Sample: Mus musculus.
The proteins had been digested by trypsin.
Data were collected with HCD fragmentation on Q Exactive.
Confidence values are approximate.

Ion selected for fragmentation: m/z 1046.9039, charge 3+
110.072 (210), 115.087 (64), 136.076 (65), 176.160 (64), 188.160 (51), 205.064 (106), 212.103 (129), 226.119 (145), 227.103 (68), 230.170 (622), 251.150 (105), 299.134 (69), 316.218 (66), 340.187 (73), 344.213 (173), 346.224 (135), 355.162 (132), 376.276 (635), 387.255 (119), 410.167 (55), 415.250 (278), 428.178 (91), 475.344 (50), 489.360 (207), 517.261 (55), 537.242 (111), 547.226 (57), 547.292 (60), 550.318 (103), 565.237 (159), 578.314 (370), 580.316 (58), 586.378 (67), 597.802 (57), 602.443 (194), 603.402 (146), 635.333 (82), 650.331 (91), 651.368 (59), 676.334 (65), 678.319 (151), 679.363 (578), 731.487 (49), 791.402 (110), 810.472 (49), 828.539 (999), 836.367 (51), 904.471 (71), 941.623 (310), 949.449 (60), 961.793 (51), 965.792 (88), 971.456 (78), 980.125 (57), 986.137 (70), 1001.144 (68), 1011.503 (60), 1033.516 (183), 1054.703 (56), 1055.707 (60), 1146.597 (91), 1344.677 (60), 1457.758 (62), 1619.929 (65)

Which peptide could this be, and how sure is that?
[TMT6plex]-NAYTPQEIM[Oxidation]GGIPNSEHLLPELLK[TMT6plex]
Match probability: 99%

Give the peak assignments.
  110.072 H immonium
  136.076 Y immonium
  205.064 internal M[Oxidation]G
  212.103 internal PN
  226.119 internal PQ
  227.103 internal PE
  230.170 cleaved tag
  251.150 internal HL
  299.134 internal PNS
  316.218 a1
  340.187 internal LPE
  344.213 b1
  355.162 internal PQE
  376.276 y1
  387.255 a2
  415.250 b2
  428.178 internal PNSE
  489.360 y2
  550.318 a3
  565.237 internal PNSEH
  578.314 b3
  602.443 y3
  651.368 a4
  678.319 internal PNSEHL
  679.363 b4
  731.487 y4
  828.539 y5
  904.471 b6
  941.623 y6
  1033.516 b7
  1054.703 y7
  1055.707 y7 M+1
  1146.597 b8

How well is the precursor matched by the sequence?
Expected m/z 1046.9018; deviation +2.0 ppm.

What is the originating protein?
N-acetylgalactosamine-6-sulfatase (Galns, Q571E4), residues 103 to 126.

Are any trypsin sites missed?
No.